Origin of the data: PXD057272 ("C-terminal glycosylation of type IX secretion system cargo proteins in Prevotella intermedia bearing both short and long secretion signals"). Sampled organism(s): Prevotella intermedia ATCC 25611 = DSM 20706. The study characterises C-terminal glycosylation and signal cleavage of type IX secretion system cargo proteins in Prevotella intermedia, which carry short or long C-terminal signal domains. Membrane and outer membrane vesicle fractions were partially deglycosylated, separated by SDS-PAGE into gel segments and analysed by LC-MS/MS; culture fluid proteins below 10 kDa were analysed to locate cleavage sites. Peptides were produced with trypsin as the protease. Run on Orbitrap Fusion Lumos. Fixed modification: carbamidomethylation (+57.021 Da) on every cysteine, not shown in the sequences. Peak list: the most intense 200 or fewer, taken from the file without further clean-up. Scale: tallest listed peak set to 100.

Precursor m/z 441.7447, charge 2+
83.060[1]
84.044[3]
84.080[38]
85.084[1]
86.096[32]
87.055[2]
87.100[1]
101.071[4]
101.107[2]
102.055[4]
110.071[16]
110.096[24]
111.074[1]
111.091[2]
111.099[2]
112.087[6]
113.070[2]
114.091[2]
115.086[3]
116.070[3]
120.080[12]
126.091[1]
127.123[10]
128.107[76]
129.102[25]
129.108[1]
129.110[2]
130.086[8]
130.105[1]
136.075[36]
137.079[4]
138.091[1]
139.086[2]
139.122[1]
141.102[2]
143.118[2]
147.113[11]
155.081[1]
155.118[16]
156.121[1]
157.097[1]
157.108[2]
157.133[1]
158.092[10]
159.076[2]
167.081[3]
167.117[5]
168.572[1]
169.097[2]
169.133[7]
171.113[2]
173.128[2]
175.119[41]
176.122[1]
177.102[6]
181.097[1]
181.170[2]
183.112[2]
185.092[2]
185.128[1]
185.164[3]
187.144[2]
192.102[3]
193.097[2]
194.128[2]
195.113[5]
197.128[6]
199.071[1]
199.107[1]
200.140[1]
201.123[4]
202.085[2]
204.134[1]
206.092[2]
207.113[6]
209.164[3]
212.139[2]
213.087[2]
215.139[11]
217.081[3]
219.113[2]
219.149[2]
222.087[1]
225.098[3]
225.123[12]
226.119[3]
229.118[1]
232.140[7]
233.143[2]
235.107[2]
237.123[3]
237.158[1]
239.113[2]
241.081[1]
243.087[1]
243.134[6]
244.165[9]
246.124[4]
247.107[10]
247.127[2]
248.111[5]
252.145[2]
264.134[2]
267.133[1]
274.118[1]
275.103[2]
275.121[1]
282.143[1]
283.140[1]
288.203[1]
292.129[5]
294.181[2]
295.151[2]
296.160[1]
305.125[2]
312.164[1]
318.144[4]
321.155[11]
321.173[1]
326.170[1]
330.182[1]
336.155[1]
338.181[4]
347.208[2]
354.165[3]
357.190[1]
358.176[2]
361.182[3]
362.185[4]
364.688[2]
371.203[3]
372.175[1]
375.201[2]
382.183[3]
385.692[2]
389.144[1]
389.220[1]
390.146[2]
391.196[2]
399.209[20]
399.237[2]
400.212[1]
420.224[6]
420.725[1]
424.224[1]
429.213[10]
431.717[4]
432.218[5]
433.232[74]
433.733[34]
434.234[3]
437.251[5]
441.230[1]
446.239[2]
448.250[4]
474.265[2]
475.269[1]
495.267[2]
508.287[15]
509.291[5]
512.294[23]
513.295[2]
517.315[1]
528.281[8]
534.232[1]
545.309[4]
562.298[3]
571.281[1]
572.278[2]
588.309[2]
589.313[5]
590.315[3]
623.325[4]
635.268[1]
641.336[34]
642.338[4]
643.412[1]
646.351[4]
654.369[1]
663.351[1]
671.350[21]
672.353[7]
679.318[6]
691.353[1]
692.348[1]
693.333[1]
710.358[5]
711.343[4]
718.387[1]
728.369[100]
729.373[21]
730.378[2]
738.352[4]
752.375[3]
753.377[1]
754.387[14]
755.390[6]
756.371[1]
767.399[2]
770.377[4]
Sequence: [+26.0157]-KGYAVYR
ID confidence: fairly high
Alternatives: nothing close
Theoretical neutral mass: 881.4759 Da
Precursor mass error: -1.2 ppm
Matched intensity: 44%
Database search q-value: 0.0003
Protein match: Small ribosomal subunit protein bS16 (rpsP, A0A2A6ECG5)
Taxon: Prevotella intermedia
Labelled peaks: 175.119: y1, 338.181: y2, 437.251: y3, 508.287: y4, 671.350: y5, 728.369: y6, 364.688: y6^2, 155.118: b1, 212.139: b2, 375.201: b3, 446.239: b4, 545.309: b5, 157.108: y1-H2O, 158.092: y1-NH3, 321.155: y2-NH3, 420.224: y3-NH3, 711.343: y6-NH3, 194.128: b2-H2O, 195.113: b2-NH3, 357.190: b3-H2O, 358.176: b3-NH3, 429.213: b4-NH3, 528.281: b5-NH3, 127.123: a1, 347.208: a3, 517.315: a5, 433.232: precursor-NH3^2, 292.129: GYA internal, 391.196: GYAV internal, 84.080: K-NH3 immonium, 101.107: K immonium, 112.087: R-NH3 immonium, 136.075: Y immonium, 85.084: K-NH3 immonium isotope, 137.079: Y immonium isotope, 156.121: b1 isotope, 176.122: y1 isotope, 433.733: precursor-NH3^2 isotope, 434.234: precursor-NH3^2 2nd isotope, 509.291: y4 isotope, 672.353: y5 isotope, 729.373: y6 isotope, 730.378: y6 2nd isotope